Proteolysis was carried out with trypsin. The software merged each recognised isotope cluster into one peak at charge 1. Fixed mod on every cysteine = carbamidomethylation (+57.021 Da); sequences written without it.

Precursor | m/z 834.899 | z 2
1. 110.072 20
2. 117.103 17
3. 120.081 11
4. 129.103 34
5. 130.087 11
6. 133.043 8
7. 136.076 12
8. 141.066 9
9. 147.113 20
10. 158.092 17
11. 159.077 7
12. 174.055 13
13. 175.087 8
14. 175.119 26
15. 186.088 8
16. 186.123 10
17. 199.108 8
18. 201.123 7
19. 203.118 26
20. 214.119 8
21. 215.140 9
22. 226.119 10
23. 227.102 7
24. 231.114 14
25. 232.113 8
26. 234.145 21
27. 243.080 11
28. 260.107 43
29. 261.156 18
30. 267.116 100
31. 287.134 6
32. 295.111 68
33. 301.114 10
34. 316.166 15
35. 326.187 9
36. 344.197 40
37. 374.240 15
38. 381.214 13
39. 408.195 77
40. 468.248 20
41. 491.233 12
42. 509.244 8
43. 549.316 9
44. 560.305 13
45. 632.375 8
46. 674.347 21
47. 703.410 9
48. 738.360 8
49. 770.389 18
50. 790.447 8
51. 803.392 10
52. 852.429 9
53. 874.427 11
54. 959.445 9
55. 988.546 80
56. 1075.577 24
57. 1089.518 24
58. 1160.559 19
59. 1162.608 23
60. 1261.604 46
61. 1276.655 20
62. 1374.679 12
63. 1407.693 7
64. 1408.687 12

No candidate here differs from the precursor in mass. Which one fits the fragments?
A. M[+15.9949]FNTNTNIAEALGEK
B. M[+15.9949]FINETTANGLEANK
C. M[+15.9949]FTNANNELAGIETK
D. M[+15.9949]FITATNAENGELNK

Best fit: D
Matched b and y ions stand at 3 for A, 6 for B, 3 for C and 14 for D.

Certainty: very high
What each peak is: 120.081 (imm F) | 129.103 (y1-H2O) | 130.087 (y1-NH3) | 147.113 (y1) | 158.092 (int(NA-CO)) | 186.088 (int(NA)) | 215.140 (int(IT)) | 231.114 (b2-CH4SO) | 261.156 (y2) | 267.116 (a2) | 287.134 (int(ATN)) | 295.111 (b2) | 301.114 (int(ENG)) | 344.197 (b3-CH4SO) | 374.240 (y3) | 408.195 (b3) | 491.233 (b4-H2O) | 509.244 (b4) | 560.305 (y5) | 674.347 (y6) | 803.392 (y7) | 874.427 (y8) | 1089.518 (y10) | 1160.559 (y11) | 1261.604 (y12) | 1374.679 (y13)